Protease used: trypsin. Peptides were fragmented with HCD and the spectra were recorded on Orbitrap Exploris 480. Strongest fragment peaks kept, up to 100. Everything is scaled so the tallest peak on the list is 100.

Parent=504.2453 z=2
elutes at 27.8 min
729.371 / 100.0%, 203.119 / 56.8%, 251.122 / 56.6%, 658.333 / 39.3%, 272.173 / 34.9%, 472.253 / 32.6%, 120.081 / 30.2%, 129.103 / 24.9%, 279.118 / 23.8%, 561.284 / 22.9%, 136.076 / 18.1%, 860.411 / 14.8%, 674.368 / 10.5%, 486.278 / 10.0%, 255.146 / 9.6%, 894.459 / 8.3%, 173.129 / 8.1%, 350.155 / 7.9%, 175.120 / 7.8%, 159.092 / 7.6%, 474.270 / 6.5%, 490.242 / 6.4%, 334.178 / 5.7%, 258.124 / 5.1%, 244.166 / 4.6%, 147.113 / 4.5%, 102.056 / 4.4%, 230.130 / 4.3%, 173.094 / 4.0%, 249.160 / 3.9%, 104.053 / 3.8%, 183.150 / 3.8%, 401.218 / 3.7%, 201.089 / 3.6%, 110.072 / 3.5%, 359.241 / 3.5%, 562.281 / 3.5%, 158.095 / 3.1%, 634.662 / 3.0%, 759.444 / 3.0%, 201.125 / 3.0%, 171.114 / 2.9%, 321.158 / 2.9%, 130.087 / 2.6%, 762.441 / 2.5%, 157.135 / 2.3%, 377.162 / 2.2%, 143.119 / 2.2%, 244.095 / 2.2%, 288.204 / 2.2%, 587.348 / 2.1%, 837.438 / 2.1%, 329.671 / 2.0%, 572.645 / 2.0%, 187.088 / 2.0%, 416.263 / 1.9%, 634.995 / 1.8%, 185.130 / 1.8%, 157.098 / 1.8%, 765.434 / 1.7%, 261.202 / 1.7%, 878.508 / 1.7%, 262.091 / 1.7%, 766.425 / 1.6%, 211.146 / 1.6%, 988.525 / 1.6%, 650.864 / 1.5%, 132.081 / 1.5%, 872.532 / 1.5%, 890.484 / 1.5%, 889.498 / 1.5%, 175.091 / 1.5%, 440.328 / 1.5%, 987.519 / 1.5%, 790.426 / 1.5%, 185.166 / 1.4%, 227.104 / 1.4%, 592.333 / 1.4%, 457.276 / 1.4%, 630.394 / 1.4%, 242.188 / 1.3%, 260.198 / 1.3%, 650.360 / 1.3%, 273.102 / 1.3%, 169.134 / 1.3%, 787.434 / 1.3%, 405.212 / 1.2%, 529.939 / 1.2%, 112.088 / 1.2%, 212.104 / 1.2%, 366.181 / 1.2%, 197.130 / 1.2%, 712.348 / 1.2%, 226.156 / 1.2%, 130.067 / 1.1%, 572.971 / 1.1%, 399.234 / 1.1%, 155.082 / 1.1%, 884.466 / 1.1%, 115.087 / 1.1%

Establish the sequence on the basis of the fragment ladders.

The precursor sits at m/z 504.2453 with charge 2+, so the neutral mass is 1006.476 Da.

y series, C-terminal end first, starting from the mass of water plus a proton (19.018):
y1 175.120: +156.102 = R
y2 272.173: +97.053 = P
y3 401.218: +129.045 = E
y4 472.253: +71.035 = A
y5 658.333: +186.080 = W
y6 729.371: +71.038 = A
y7 860.411: +131.040 = M
Delta (MH+ - last y): 147.07 = F

b ions, from the N-terminus, starting at a proton (1.007):
b2 279.118: +278.111 = tentatively F + M, order unknown
b3 350.155: +71.037 = A

Peptide: FMAWAEPR | calculated mass: 1006.469 Da.

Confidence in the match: firm, 99%
Ions assigned:
* 102.056 = imm(E)
* 104.053 = imm(M)
* 112.088 = imm(R-NH3)
* 120.081 = imm(F)
* 158.095 = y1-NH3
* 159.092 = imm(W)
* 173.094 = int AE-CO
* 175.120 = y1
* 201.089 = int AE
* 227.104 = int EP
* 230.130 = int AW-CO
* 251.122 = a2
* 255.146 = y2-NH3
* 258.124 = int AW
* 272.173 = y2
* 279.118 = b2
* 321.158 = y5-NH3(2+)
* 329.671 = y5(2+)
* 350.155 = b3
* 401.218 = y3
* 472.253 = y4
* 658.333 = y5
* 712.348 = y6-NH3
* 729.371 = y6
* 860.411 = y7